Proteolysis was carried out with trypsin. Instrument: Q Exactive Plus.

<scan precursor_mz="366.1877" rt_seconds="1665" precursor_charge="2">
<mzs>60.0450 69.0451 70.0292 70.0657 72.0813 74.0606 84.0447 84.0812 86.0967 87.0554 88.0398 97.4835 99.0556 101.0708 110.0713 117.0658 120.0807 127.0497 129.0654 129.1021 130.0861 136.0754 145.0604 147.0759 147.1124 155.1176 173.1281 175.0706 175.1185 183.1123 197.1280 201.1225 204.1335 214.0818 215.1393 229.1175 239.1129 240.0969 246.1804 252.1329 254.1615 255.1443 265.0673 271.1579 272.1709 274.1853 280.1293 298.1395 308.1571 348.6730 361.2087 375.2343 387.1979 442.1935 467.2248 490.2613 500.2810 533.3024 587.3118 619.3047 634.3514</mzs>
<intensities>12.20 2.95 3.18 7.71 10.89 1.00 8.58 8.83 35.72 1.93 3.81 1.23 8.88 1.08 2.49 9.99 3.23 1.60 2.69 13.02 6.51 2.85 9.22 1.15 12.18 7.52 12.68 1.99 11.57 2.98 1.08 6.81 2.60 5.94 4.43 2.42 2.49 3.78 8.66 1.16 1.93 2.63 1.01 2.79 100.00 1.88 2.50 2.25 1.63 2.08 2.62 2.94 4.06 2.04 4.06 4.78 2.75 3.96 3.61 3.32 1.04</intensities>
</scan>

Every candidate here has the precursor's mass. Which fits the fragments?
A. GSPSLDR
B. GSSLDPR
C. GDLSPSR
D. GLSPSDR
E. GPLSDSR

The peptide is GSSLDPR (B). For the b and y ions, the match counts are 4 for A, 6 for B, 1 for C, 1 for D and 1 for E.

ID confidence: 0.98
Peaks accounted for:
imm. S: 60.05
imm. P: 70.07
imm. L/I: 86.10
imm. D: 88.04
a2: 117.07
b2-H2O: 127.05
b2: 145.06
internal SS-CO: 147.08
internal SL-CO: 173.13
internal SS: 175.07
y1: 175.12
internal SL-H2O: 183.11
internal SL: 201.12
b3-H2O: 214.08
internal LD: 229.12
y2-H2O: 254.16
y2-NH3: 255.14
y2: 272.17
y3: 387.20
b5-H2O: 442.19
y4: 500.28
y5: 587.31